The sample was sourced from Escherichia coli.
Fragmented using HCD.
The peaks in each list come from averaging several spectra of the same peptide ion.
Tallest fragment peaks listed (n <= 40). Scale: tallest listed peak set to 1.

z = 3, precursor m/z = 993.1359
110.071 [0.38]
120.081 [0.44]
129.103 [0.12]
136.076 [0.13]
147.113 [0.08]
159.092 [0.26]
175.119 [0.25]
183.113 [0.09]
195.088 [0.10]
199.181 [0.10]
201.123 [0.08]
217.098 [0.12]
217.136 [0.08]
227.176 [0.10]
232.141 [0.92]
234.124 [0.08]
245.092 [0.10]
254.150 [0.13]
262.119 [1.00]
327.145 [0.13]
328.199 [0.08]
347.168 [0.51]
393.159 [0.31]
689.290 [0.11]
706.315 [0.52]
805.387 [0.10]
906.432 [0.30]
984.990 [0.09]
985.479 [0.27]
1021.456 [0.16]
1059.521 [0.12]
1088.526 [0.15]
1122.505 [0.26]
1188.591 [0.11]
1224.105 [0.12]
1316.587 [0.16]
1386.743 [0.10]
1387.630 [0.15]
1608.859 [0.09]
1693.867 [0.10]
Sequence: FNMLASC[+57.0215]GQGAGGLLLAGHTDTVPFDDGR - probable
Share of listed intensity explained: 74% | Bond coverage: 13 of 28
Fragment ions:
110.071  imm. H
120.081  imm. F
175.119  y_1+
183.113  int(TV-H2O)
195.088  int(GH)
199.181  int(LL-CO)
201.123  int(TV)
227.176  int(LL)
232.141  y_2+
234.124  a_2+
245.092  b_2-NH3+
262.119  b_2+
347.168  y_3+
393.159  b_3+
689.290  y_6-NH3+
706.315  y_6+
805.387  y_7+
906.432  y_8+
984.990  y_20++
1021.456  y_9+
1122.505  y_10+
1316.587  y_12+
1387.630  y_13+